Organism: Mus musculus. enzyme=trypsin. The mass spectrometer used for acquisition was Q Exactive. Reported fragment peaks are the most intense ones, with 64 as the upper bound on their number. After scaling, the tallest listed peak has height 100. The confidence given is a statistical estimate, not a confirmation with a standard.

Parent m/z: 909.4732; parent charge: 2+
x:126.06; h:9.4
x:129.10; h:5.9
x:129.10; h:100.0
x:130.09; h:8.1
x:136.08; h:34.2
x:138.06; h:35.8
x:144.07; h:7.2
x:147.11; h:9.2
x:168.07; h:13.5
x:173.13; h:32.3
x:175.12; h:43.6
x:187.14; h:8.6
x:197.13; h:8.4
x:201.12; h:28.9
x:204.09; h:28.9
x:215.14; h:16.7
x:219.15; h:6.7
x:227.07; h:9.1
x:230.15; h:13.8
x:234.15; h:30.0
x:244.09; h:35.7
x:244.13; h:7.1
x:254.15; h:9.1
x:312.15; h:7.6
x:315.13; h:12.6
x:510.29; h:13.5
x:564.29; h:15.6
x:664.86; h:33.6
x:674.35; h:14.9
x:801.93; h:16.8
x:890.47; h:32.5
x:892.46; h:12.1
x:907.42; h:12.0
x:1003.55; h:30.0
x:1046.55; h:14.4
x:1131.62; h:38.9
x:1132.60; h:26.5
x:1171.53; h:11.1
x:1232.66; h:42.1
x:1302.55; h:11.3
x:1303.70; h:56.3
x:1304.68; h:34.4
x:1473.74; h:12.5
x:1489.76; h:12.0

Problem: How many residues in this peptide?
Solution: The peptide has 17 residues.

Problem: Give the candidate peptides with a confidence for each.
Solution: SLQDAATQLNTNLSSVR
Conf.: firm

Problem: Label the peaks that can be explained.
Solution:
  173.13 a2
  175.12 y1
  201.12 b2
  244.13 int. AAT
  312.15 b3-17
  315.13 int. QDA
  890.47 y8
  1131.62 y10
  1232.66 y11
  1303.70 y12
  1489.76 y14

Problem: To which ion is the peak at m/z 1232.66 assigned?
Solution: For m/z 1232.66, the assignment is y11: the last 11 residues (TQLNTNLSSVR), charge 1+.